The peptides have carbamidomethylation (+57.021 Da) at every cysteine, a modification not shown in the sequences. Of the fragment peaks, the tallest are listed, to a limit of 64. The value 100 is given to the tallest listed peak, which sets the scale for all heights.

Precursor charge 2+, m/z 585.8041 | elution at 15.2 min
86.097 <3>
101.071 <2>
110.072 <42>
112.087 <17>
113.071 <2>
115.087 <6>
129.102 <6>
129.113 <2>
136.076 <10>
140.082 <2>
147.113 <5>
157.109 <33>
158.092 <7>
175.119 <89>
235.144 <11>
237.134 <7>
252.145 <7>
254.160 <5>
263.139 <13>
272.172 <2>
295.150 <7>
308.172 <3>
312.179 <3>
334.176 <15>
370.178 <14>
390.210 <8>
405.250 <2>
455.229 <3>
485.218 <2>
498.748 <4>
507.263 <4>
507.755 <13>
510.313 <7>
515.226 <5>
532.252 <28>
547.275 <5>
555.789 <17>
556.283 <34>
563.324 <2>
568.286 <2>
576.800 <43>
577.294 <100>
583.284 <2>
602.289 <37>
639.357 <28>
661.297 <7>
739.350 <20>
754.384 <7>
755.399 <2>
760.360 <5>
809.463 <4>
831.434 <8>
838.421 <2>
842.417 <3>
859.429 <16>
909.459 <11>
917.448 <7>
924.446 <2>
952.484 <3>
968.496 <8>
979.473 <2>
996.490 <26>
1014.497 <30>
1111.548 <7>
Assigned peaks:
y1+ +R	175.119
y2+ +H	312.179
y4+ +VV	510.313
y5+ +E	639.357
y6+ +D	754.384
y7+ +Y	917.448
y8+ +P	1014.497
y8++	507.755
b2+ +RP	254.160
b4+ +YD	532.252
b5+ +E	661.297
b6+ +V	760.360
b7+ +V	859.429
b8+ +H	996.490
b8++	498.748
y1-H2O+	157.109
y1-NH3+	158.092
y2-NH3+	295.150
b2-NH3+	237.134
b4-NH3+	515.226
b8-NH3+	979.473
a1+	129.113
a7+	831.434
a8+	968.496
prec-H2O++	576.800
prec-NH3++	577.294
H immonium	110.072
R-NH3 immonium	112.087
Y immonium	136.076
Peptide candidates:
* RPYDEVVHR | secure
Error: -0.4 ppm
Intensity explained: 68%
Protein's organism: Frankia alni
Observed mass: 1169.594 Da

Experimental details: This one is from Frankia alni ACN14a. Sample details: strain: ACN14a. Cleaved with trypsin. Measurements were performed with Q Exactive as the instrument.